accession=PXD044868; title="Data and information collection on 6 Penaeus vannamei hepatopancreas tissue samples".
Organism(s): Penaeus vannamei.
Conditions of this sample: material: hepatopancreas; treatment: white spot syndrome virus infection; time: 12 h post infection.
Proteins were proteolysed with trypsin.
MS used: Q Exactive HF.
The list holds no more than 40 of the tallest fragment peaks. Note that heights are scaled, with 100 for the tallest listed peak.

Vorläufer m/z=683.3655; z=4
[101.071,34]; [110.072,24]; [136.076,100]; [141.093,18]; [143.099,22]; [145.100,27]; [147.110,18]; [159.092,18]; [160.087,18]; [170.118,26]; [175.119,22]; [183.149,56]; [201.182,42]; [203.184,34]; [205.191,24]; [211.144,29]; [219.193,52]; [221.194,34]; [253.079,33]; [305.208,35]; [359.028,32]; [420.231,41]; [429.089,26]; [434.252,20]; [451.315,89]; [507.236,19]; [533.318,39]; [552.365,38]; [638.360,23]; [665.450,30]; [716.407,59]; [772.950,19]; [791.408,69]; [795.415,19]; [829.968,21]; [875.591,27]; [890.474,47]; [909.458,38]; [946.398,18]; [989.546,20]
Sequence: (+304.21)-DLFDNYNLGVVRPDDELK(+304.21)
Confidence in the match: 0.99
Mass error: -5.7 ppm | Taxon: Penaeus vannamei | Specificity: one end was not made by the enzyme | Residues the ladder does not order: D1-L2, F3-D4, G9-V10, V11-L17
What each peak is: 136.076 -> immonium Y, 451.315 -> y1, 716.407 -> y10^2, 533.318 -> b2, 909.458 -> b5, 305.208 -> tag ion, 638.360 -> y8^2, 829.968 -> y12^2, 795.415 -> b4, 772.950 -> y11^2